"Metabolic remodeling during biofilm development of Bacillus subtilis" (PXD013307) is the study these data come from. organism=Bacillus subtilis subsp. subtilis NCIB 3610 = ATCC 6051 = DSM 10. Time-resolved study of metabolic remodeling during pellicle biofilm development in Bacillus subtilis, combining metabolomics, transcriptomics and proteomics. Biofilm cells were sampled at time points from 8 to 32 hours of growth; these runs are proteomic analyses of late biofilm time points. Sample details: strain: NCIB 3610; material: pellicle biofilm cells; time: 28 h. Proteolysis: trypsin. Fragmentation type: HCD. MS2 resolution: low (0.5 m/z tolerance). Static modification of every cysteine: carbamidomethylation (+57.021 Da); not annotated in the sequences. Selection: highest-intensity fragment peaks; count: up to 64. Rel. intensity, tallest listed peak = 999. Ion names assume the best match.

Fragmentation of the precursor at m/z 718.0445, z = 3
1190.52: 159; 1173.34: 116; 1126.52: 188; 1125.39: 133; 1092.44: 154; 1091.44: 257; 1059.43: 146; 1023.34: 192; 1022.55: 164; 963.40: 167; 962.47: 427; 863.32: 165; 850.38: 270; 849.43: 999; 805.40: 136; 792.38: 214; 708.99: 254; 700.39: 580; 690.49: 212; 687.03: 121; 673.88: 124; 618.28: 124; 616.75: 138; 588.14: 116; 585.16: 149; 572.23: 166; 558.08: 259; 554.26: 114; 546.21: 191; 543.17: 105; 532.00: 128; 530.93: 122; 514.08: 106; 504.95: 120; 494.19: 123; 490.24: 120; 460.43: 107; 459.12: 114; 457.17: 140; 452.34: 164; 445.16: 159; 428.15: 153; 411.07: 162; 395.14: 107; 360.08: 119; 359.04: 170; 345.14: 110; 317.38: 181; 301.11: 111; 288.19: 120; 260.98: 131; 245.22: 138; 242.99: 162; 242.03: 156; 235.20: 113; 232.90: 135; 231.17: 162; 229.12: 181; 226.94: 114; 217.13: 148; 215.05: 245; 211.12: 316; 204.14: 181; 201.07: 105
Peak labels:
y8	849.43
y9	962.47
y8+i	850.38
b10	1091.44
y7	792.38
b10^2	546.21
y2	204.14
b3	359.04
y9+i	963.40
b8	863.32
b11	1190.52
y4	445.16
b10+i	1092.44
a2	217.13
b2	245.22
Candidate peptides:
1. LMNGNDAFLDVIGSFIQLGK (99%)
Mods: none
Calculated monoisotopic mass: 2151.1034 Da
Mass error: +3.8 ppm
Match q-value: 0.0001
Precursor neutral mass: 2151.112 Da